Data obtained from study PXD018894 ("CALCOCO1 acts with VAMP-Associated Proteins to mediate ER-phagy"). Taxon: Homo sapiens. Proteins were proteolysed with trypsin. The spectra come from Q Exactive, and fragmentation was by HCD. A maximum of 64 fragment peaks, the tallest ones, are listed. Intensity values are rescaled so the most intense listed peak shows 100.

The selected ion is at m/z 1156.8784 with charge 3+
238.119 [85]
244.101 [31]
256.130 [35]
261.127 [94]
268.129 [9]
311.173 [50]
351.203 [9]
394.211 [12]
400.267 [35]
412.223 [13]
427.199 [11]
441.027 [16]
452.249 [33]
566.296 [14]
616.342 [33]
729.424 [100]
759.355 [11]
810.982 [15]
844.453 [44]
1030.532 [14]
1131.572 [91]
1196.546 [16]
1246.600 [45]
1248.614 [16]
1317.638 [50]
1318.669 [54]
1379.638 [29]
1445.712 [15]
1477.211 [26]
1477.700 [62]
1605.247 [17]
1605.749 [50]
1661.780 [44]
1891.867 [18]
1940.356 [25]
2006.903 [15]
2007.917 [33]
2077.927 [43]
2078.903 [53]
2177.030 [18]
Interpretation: LM[Oxidation]PSAPVNTTTYVADTESEQADTWDLSERPK (99%)
Formula: C148H230N38O56S; Mass error: +2.7 ppm; Matched intensity: 73%; Bonds covered: 16 of 30; Organism: Homo sapiens; Precursor neutral mass: 3467.613 Da; Residues whose order the peaks leave open: L1-M2, P3-A5, P6-Y12, T16-E17, S18-E19, S27-E28, R29-K31
Interpreted peaks: [(238.119, "int(PSA-18)"), (256.130, "int(PSA)"), (261.127, "b(2)"), (311.173, "int(PVN)"), (400.267, "y(3)"), (427.199, "b(4)-18"), (452.249, "b(5)-64"), (566.296, "y(9)^2"), (616.342, "y(5)"), (729.424, "y(6)"), (844.453, "y(7)"), (1030.532, "y(8)"), (1131.572, "y(9)"), (1246.600, "y(10)"), (1317.638, "y(11)"), (1445.712, "y(12)"), (1477.211, "y(26)^2"), (1477.700, "y(26)^2 isotope"), (1661.780, "y(14)"), (1891.867, "y(16)"), (2006.903, "y(17)"), (2007.917, "y(17) isotope"), (2077.927, "y(18)"), (2177.030, "y(19)")]